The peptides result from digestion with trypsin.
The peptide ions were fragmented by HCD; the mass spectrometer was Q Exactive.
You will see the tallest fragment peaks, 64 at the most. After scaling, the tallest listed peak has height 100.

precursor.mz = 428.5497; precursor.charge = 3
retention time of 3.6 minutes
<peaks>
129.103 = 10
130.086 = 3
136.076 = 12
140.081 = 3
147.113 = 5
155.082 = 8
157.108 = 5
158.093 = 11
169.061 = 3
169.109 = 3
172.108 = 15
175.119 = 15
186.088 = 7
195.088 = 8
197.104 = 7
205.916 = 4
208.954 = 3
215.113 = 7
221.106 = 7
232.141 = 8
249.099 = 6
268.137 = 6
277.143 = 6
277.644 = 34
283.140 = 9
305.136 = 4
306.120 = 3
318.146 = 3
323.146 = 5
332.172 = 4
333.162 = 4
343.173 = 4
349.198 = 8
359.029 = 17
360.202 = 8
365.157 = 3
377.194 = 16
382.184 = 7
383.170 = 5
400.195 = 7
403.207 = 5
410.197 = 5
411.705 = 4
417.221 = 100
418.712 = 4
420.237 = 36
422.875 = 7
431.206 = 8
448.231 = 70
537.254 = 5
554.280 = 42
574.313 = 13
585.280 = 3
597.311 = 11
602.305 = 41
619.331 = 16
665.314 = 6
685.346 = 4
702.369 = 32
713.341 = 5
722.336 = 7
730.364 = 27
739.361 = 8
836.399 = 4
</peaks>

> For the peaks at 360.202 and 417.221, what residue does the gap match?
Here the gap is 57.019, a match for glycine (G) with its residue mass of 57.021.

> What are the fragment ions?
136.076: imm. Y, 155.082: internal PG, 157.108: y1-18, 158.093: y1-17, 175.119: y1, 186.088: internal GQ, 195.088: internal HG, 197.104: b2-17, 215.113: y2-17, 232.141: y2, 277.644: y5(2+), 283.140: internal PGQ, 323.146: internal GQH, 333.162: y6-17(2+), 343.173: y3-17, 349.198: a3, 360.202: y3, 377.194: b3, 400.195: y4-17, 410.197: y8-17(2+), 417.221: y4, 418.712: y8(2+), 420.237: a4, 422.875: p-17(3+), 431.206: b4-17, 448.231: b4, 537.254: y5-17, 554.280: y5, 574.313: a6, 585.280: b6-17, 602.305: b6, 665.314: y6-17, 702.369: a7, 713.341: b7-17, 722.336: y7-17, 730.364: b7, 739.361: y7

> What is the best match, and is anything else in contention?
RGYAPGQHGQGR
Assignment confidence: 0.99
Other contenders: none in contention

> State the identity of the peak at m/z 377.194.
Ion b3 is the peak at m/z 377.194: the first 3 residues (RGY), charge 1+.

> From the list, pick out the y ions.
y1, y2, y3, y4, y5, y7 and y8.

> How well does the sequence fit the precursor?
The deviation from the calculated m/z of 428.5499 is -0.5 ppm.

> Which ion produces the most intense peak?
m/z 417.221 is assigned as y4, that is, the last 4 residues (GQGR), charge 1+.